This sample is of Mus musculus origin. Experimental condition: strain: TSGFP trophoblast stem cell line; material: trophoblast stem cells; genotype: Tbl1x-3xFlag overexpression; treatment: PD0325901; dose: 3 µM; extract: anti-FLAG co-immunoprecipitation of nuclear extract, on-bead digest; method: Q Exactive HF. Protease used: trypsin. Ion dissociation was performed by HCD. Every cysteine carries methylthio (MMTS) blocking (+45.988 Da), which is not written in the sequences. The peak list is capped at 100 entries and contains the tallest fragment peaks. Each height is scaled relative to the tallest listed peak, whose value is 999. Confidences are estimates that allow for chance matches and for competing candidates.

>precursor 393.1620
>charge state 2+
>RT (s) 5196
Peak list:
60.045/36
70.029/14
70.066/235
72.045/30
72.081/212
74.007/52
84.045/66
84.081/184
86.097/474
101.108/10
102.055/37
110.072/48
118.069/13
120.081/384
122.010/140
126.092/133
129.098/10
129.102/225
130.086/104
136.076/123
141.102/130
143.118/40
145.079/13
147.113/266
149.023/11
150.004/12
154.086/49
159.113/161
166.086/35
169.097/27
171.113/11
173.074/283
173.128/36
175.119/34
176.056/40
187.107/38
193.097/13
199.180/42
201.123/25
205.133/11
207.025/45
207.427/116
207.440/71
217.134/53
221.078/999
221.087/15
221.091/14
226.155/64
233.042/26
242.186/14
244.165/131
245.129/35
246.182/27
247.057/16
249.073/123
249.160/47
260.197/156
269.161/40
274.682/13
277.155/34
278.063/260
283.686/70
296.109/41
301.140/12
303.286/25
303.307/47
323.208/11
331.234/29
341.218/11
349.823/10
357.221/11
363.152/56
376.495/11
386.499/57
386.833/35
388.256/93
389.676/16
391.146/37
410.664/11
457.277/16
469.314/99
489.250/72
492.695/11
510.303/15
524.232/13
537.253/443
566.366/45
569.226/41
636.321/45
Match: CVCGALK [very strong]
Precursor error: -1.2 ppm
Cleavages seen: 6 of 6
Organism: Mus musculus
Measured neutral mass: 784.309 Da
Cleavage: one end was not made by the enzyme
Residues the ladder does not order: none
Peaks accounted for: 147.113 y1 | 260.197 y2 | 331.234 y3 | 388.256 y4 | 537.253 y5 | 636.321 y6 | 249.073 b2 | 129.102 y1-H2O | 130.086 y1-NH3 | 242.186 y2-H2O | 122.010 a1 | 221.078 a2 | 207.025 int(CG) | 278.063 int(CGA) | 391.146 int(CGAL) | 72.081 imm. V | 84.081 imm. K-NH3 | 86.097 imm. L/I | 101.108 imm. K